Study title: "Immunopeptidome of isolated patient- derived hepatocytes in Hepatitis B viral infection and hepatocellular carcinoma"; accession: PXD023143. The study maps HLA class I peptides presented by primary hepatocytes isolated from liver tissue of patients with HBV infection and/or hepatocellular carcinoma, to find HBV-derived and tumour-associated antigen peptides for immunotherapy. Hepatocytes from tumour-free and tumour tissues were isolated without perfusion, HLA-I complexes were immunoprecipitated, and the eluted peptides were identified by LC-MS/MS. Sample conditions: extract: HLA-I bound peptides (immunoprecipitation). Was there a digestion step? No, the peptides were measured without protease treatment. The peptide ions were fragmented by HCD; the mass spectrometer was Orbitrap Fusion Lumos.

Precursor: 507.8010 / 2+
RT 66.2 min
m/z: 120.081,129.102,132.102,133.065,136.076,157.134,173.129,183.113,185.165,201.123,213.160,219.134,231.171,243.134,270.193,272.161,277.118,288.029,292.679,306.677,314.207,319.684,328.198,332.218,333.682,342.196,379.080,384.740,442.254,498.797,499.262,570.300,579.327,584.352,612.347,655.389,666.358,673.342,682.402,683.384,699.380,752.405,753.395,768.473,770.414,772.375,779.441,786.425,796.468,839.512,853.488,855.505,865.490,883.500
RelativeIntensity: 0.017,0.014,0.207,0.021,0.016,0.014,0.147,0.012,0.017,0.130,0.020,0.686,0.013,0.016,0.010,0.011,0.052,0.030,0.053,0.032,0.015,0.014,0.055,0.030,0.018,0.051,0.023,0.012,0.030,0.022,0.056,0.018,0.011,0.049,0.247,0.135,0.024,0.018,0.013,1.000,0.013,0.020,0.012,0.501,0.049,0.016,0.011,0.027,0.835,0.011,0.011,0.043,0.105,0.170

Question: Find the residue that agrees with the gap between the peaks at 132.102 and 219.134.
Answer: A difference of 87.032 is observed; it matches serine (S), residue mass 87.032.

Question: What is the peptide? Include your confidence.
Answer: IRDNLAISL, 99%

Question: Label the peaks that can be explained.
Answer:
m/z 132.102: y1
m/z 201.123: y2-H2O
m/z 219.134: y2
m/z 270.193: b2
m/z 272.161: int. AIS
m/z 306.677: b5^2
m/z 314.207: y3-H2O
m/z 332.218: y3
m/z 333.682: b6-NH3^2
m/z 342.196: b6^2
m/z 442.254: b8^2
m/z 498.797: precursor-H2O^2
m/z 499.262: b4
m/z 584.352: a5
m/z 612.347: b5
m/z 655.389: a6
m/z 666.358: b6-NH3
m/z 683.384: b6
m/z 768.473: a7
m/z 779.441: b7-NH3
m/z 796.468: b7
m/z 855.505: a8
m/z 865.490: b8-H2O
m/z 883.500: b8

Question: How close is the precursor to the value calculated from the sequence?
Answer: Error +0.5 ppm vs. calculated m/z 507.8007.

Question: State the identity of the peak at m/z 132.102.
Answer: m/z 132.102 corresponds to y1, i.e. the last residue (L), charge 1+.

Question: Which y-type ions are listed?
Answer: y1, y2 and y3.